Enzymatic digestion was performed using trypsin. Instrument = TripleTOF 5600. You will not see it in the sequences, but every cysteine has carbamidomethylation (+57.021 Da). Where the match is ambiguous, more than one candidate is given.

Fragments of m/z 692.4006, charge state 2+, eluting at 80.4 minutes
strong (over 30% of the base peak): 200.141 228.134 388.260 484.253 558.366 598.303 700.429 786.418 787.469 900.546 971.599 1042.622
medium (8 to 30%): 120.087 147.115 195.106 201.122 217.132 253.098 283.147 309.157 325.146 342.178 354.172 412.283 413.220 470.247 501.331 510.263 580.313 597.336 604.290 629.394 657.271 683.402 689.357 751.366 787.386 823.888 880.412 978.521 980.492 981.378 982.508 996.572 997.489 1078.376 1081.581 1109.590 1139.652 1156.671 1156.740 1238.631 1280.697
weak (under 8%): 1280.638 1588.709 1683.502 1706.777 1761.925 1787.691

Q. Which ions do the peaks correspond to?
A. y(1) (147.115), y(4) (388.260), y(5) (501.331), y(6) (558.366), y(7) (629.394), y(8) (700.429), y(9) (787.469), y(10) (900.546), y(11) (971.599), y(12) (1042.622), y(13) (1156.671), b(2) (228.134), b(3) (342.178), b(4) (413.220), b(5) (484.253), b(6) (597.336), y(13)-17 (1139.652), b(3)-17 (325.146), b(6)-17 (580.313), b(11)-18 (978.521), a(2) (200.141), precursor-18^2 (683.402)

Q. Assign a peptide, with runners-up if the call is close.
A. NLNAALSAAGLGAIK, 99%